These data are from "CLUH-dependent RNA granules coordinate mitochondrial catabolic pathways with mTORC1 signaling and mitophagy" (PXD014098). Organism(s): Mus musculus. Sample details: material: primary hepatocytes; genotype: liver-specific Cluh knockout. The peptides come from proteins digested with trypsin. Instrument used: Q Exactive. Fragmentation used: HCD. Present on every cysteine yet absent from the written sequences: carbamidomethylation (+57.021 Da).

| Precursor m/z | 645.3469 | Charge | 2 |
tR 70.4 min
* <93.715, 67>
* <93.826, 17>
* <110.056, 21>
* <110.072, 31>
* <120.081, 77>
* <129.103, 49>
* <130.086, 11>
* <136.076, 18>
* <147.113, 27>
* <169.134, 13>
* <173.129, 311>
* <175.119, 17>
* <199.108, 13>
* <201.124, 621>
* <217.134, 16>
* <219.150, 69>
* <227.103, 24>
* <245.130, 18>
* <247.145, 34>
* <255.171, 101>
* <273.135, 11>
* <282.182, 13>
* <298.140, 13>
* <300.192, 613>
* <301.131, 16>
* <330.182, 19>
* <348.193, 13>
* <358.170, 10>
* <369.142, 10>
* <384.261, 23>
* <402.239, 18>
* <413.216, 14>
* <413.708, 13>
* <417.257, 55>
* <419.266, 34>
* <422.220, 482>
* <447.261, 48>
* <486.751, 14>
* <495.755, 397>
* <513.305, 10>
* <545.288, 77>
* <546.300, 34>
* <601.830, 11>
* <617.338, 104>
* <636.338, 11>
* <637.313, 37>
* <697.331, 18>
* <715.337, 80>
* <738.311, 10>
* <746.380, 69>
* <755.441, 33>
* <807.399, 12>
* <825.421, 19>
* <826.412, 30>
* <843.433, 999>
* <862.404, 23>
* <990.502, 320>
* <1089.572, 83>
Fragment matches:
147.113 y(1)
417.257 y(3)
546.300 y(4)
617.338 y(5)
746.380 y(6)
843.433 y(7)
422.220 y(7)(2+)
990.502 y(8)
495.755 y(8)(2+)
1089.572 y(9)
545.288 y(9)(2+)
601.830 y(10)(2+)
201.124 b(2)
300.192 b(3)
447.261 b(4)
129.103 y(1)-18
130.086 y(1)-17
825.421 y(7)-18
826.412 y(7)-17
413.216 y(7)-18(2+)
413.708 y(7)-17(2+)
486.751 y(8)-18(2+)
282.182 b(3)-18
173.129 a(2)
419.266 a(4)
636.338 prec-18(2+)
199.108 PE-28 internal
217.134 FP-28 internal
219.150 VF-28 internal
227.103 PE internal
245.130 FP internal
247.145 VF internal
298.140 PEA internal
697.331 PEAENR internal
120.081 immonium F
Likeliest peptide: SLVFPEAENRK (99%)
PTMs: none | Chemical formula: C57H92N16O18 | Calculated mass: 1288.6776 Da | Error: +1.3 ppm | Share of listed intensity explained: 89% | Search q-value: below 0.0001 | Taxon: Mus musculus | Precursor neutral mass: 1288.679 Da | Order not shown by the fragments: N9-R10